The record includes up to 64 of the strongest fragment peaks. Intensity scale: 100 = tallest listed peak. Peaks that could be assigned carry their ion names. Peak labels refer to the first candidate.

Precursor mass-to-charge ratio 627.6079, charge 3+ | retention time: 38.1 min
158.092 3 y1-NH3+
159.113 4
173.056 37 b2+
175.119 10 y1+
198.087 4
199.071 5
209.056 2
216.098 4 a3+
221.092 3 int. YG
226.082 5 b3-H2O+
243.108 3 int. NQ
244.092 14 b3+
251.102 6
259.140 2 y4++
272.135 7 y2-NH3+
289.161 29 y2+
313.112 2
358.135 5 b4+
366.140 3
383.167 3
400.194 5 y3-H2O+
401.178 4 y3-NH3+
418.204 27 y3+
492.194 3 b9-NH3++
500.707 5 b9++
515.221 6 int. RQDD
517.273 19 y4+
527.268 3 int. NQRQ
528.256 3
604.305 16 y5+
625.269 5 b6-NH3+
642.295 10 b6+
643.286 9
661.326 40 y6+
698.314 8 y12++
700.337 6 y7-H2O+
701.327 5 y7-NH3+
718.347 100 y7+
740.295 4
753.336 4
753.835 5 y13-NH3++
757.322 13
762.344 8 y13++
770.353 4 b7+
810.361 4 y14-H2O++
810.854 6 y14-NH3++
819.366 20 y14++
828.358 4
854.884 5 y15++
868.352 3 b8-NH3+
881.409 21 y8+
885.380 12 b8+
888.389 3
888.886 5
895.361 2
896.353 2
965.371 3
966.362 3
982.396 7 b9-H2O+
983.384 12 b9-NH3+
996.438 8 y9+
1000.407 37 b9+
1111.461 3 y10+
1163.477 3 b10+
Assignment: DGANQRQDDYGGSVENR (firm, 99%)
Modifications: none
Chemical formula: C73H113N27O32
Calculated monoisotopic mass: 1879.8045 Da
Precursor mass error: -1.4 ppm
Bond coverage: 15 of 16
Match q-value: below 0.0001
Protein match: NADH-dependent flavin oxidoreductase, Oye family (SPO2615, Q5LQ81)
Position in protein: 189-205
Order not fixed by the main ion series: D1-G2

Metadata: Organisms in this study: Alteromonas macleodii and Ruegeria pomeroyi DSS-3. Recorded for this sample: strain: DSS-3; material: cells; medium: glucose + acetate. For digestion, trypsin was used. Mass spectrometer: Orbitrap Fusion.